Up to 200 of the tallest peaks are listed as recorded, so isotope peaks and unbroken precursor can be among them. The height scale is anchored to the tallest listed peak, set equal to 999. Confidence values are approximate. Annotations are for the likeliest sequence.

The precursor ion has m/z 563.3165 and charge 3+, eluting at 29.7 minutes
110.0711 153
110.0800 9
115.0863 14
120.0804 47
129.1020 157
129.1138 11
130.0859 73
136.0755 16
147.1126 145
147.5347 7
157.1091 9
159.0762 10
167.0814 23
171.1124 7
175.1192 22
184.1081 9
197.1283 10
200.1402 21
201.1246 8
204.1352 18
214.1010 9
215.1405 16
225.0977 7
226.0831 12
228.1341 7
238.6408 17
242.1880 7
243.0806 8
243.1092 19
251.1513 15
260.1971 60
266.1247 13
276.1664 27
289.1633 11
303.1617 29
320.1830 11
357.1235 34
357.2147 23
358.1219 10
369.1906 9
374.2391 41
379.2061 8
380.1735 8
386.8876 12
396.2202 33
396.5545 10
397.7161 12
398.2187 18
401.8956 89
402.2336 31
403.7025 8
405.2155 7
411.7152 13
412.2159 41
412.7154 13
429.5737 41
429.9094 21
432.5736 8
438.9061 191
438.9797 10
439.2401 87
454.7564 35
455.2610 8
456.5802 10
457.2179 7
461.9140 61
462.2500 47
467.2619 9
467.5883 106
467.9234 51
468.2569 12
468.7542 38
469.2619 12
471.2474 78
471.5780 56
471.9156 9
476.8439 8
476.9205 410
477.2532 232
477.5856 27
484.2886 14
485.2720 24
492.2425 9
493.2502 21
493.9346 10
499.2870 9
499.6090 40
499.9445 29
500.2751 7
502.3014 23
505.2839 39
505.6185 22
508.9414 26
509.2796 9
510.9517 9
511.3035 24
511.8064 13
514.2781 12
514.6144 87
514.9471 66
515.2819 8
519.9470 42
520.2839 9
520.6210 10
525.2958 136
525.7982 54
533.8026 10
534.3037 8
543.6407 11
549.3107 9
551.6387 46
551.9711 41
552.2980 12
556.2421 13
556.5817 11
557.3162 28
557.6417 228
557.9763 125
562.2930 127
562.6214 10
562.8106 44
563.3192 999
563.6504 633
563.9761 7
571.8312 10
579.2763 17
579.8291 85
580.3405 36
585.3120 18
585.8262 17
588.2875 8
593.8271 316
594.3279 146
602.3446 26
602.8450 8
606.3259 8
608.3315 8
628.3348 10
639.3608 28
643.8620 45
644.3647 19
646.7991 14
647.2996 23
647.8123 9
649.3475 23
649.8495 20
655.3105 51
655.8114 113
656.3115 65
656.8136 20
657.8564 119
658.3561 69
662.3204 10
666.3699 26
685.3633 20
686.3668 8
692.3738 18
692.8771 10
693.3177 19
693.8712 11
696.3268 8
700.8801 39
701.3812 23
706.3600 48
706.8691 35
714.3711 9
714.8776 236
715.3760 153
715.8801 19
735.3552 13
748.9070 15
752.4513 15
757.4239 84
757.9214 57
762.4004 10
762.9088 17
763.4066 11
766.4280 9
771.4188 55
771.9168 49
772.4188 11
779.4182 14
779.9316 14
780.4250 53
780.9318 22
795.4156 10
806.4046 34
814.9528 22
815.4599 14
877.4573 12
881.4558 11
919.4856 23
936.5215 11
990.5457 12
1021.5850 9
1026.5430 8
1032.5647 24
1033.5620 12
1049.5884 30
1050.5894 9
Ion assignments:
| m/z | ion |
|---|---|
| 147.1126 | y1 +K |
| 260.1971 | y2 +L |
| 374.2391 | y3 +N |
| 502.3014 | y4 +Q |
| 639.3608 | y5 +H |
| 320.1830 | y5^2+ |
| 752.4513 | y6 +L |
| 766.4280 | y12^2+ |
| 238.6408 | b3^2+ +RYR |
| 303.1617 | b4^2+ +E |
| 412.2159 | b6^2+ +FA |
| 468.7542 | b7^2+ +I |
| 1049.5884 | b8 +L |
| 525.2958 | b8^2+ |
| 593.8271 | b9^2+ +H |
| 657.8564 | b10^2+ +Q |
| 714.8776 | b11^2+ +N |
| 771.4188 | b12^2+ +L |
| 129.1020 | y1-H2O |
| 130.0859 | y1-NH3 |
| 242.1880 | y2-H2O |
| 357.2147 | y3-NH3 |
| 484.2886 | y4-H2O |
| 485.2720 | y4-NH3 |
| 533.8026 | y9-NH3^2+ |
| 757.4239 | y12-H2O^2+ |
| 588.2875 | b4-NH3 |
| 735.3552 | b5-NH3 |
| 806.4046 | b6-NH3 |
| 403.7025 | b6-NH3^2+ |
| 919.4856 | b7-NH3 |
| 1032.5647 | b8-NH3 |
| 585.3120 | b9-NH3^2+ |
| 649.3475 | b10-NH3^2+ |
| 706.3600 | b11-NH3^2+ |
| 762.9088 | b12-NH3^2+ |
| 129.1138 | a1 |
| 557.3162 | prec-H2O^3+ |
| 557.6417 | prec-NH3^3+ |
| 563.3192 | prec^3+ |
| 200.1402 | internal NL-CO |
| 228.1341 | internal NL |
| 243.1092 | internal QN |
| 251.1513 | internal LH |
| 266.1247 | internal HQ |
| 379.2061 | internal LHQ |
| 493.2502 | internal LHQN |
| 110.0711 | H immonium |
| 120.0804 | F immonium |
| 136.0755 | Y immonium |
| 412.7154 | b6^2+ 13C |
| 525.7982 | b8^2+ 13C |
| 534.3037 | y9-NH3^2+ 13C |
| 557.9763 | prec-NH3^3+ 13C |
| 563.6504 | prec^3+ 13C |
| 594.3279 | b9^2+ 13C |
| 649.8495 | b10-NH3^2+ 13C |
| 658.3561 | b10^2+ 13C |
| 715.3760 | b11^2+ 13C |
| 715.8801 | b11^2+ 13C2 |
| 757.9214 | y12-H2O^2+ 13C |
| 763.4066 | b12-NH3^2+ 13C |
| 771.9168 | b12^2+ 13C |
| 772.4188 | b12^2+ 13C2 |
| 1033.5620 | b8-NH3 13C |
| 1050.5894 | b8 13C |
Top hit: RYREFAILHQNLK 99%
Monoisotopic mass: 1686.9318 Da | Error: -2.4 ppm | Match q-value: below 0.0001 | Precursor neutral mass: 1686.928 Da | Order taken from the database: Y2-R3, F5-A6

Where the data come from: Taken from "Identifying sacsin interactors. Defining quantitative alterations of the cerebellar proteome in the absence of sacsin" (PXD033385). Organisms in this study: Homo sapiens and Mus musculus. Experimental condition: strain: C57BL/6; material: cerebellum; genotype: wild type; extract: whole tissue lysate (8 M urea); method: Orbitrap Exploris 480. The peptides result from digestion with trypsin. Precursors were fragmented using HCD.